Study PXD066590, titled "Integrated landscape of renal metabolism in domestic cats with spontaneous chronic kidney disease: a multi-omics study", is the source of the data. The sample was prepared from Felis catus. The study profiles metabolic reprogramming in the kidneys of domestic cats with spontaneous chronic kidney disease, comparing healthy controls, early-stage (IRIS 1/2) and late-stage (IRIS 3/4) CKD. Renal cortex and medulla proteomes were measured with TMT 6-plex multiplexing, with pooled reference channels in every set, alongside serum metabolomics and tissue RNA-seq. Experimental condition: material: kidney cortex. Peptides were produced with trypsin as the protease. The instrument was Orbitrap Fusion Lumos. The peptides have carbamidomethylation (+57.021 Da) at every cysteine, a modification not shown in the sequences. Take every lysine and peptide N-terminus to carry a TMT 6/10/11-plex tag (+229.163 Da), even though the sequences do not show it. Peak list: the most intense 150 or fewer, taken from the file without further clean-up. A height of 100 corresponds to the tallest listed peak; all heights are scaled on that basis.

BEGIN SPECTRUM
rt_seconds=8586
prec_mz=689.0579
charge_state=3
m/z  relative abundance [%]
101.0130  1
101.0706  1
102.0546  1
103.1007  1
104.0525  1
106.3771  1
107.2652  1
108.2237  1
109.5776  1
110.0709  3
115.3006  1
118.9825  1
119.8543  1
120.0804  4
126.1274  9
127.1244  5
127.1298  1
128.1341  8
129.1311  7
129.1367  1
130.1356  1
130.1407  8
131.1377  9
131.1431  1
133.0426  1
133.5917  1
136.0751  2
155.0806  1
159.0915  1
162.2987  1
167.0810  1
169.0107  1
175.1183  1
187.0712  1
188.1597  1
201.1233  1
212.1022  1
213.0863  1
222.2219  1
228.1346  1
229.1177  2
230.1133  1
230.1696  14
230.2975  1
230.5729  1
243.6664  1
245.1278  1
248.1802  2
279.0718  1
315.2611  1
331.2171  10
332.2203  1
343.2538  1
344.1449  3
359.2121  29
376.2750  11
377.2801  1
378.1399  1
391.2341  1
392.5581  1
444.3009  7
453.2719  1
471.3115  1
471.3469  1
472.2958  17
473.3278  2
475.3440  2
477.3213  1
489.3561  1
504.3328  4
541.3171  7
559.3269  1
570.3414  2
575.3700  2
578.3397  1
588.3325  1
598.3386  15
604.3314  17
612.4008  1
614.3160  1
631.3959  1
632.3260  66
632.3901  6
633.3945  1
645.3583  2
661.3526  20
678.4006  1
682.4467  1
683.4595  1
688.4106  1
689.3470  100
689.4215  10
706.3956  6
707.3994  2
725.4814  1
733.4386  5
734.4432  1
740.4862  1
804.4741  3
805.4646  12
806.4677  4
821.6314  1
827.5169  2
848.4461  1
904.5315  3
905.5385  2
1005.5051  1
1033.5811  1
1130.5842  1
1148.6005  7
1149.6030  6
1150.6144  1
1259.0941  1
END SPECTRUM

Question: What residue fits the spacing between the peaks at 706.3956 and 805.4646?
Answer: Gap 99.0690: valine (V), residue mass 99.0684.

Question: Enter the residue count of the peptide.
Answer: Residues: 15.

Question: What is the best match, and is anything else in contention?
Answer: IESFVVEDIATGAQK, very strong, 99%

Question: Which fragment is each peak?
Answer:
Q immonium: 101.07
E immonium: 102.05
F immonium: 120.08
tag reporter: 126.13
tag reporter: 127.12
tag reporter: 127.13
tag reporter: 128.13
tag reporter: 129.13
tag reporter: 129.14
tag reporter: 130.14
tag reporter: 130.14
tag reporter: 131.14
tag reporter: 131.14
int ATG-H2O: 212.10
int ATG: 230.11
whole tag: 230.17
a1: 315.26
b1: 343.25
int VED: 344.14
y1: 376.28
y1 M+1: 377.28
a2: 444.30
b2: 472.30
y2: 504.33
b3-H2O: 541.32
b3: 559.33
y3: 575.37
y4: 632.39
y4 M+1: 633.39
a4: 678.40
b4: 706.40
b4 M+1: 707.40
y5: 733.44
y5 M+1: 734.44
y6: 804.47
b5: 805.46
b5 M+1: 806.47
b6: 904.53
b6 M+1: 905.54
b7: 1033.58
b8-H2O: 1130.58
b8: 1148.60
b8 M+1: 1149.60
b8 M+2: 1150.61